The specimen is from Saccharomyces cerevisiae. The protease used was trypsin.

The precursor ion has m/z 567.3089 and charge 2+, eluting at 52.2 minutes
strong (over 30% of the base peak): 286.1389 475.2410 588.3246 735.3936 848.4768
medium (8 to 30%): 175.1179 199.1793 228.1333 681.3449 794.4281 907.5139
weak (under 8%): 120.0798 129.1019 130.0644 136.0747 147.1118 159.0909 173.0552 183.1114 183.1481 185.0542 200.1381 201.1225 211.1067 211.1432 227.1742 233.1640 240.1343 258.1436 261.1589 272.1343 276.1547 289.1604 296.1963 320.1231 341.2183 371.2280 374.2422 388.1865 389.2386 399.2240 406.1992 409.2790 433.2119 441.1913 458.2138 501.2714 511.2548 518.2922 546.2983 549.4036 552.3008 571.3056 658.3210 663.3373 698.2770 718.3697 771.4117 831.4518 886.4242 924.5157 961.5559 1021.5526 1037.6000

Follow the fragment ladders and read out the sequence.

Precursor m/z 567.3089 at 2+ works out to 1132.603 Da neutral mass.

The y series goes from the C-terminus, and its starting value is water plus a proton (19.018):
y1 175.1179: +156.1001 = R
y2 289.1604: +114.0425 = N
y3 475.2410: +186.0806 = W
y4 588.3246: +113.0836 = L/I
y5 735.3936: +147.0690 = F
y6 848.4768: +113.0832 = L/I
y7 961.5559: +113.0791 = L/I
From: last y ion; to: whole peptide (MH+); difference: 172.05 = a mass that would fit D + G

b ladder from the N-terminus, baseline proton = 1.007:
b2 173.0552: +172.0479 = a mass that would fit D + G
b3 286.1389: +113.0837 = L/I
b4 399.2240: +113.0851 = L/I
b5 546.2983: +147.0743 = F

Sequence with mass gaps: [172.0479]LLFLWNR. Leu and Ile weigh the same, so both are written L.

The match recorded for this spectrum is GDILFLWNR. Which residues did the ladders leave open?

172.0479: GD, 172.048 by calculation
The whole peptide comes to 1132.603 Da, against 1132.603 measured.

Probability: 0.99
Peak assignments:
ion	m/z
imm F	120.0798
imm W	159.0909
b2	173.0552
y1	175.1179
internal IL-CO	199.1793
internal IL	227.1742
internal LF-CO	233.1640
a3	258.1436
internal LF	261.1589
y2-NH3	272.1343
b3	286.1389
y2	289.1604
a4	371.2280
internal ILF	374.2422
b4	399.2240
y3-NH3	458.2138
y3	475.2410
b5	546.2983
y4	588.3246
y5-NH3	718.3697
y5	735.3936
y6-NH3	831.4518
y6	848.4768
y7	961.5559